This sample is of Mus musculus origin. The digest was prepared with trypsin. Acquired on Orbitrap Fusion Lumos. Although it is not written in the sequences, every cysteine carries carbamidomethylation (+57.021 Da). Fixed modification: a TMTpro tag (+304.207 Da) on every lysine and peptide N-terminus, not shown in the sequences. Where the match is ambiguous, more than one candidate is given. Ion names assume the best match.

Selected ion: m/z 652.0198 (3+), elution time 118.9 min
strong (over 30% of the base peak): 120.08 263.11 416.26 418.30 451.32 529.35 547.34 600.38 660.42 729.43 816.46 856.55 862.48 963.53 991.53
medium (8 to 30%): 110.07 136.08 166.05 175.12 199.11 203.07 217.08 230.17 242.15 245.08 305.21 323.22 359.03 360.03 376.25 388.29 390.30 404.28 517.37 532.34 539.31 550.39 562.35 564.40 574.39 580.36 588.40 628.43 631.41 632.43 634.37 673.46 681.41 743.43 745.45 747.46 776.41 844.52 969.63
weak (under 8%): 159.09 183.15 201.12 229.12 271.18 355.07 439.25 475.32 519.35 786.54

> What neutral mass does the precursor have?
1953.038 Da, calculated as (m/z − 1.00728) × 3.

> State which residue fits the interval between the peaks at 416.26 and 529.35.
The gap is 113.09, which matches leucine or isoleucine (L/I), residue mass 113.08.

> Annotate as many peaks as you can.
| m/z | ion |
|---|---|
| 175.12 | y1 |
| 416.26 | y4 |
| 529.35 | y5 |
| 600.38 | y6 |
| 729.43 | y7 |
| 816.46 | y8 |
| 963.53 | y9 |
| 418.30 | b1 |
| 547.34 | b2 |
| 660.42 | b3 |
| 747.46 | b4 |
| 862.48 | b5 |
| 991.53 | b6 |
| 271.18 | y2-NH3 |
| 390.30 | a1 |
| 519.35 | a2 |
| 632.43 | a3 |
| 201.12 | int IS |
| 203.07 | int SD |
| 217.08 | int SE |
| 242.15 | int AIG |
| 245.08 | int DE |
| 120.08 | Imm-F |
| 305.21 | tag ion |

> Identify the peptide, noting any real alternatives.
LEISDEFSEAIGALR
Reliability: very strong

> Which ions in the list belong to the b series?
b1, b2, b3, b4, b5 and b6.

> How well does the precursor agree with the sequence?
The calculated value is m/z 652.0199, and the resulting error is -0.2 ppm.

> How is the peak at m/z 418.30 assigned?
It is b1 at m/z 418.30: the first residue (L), charge 1+.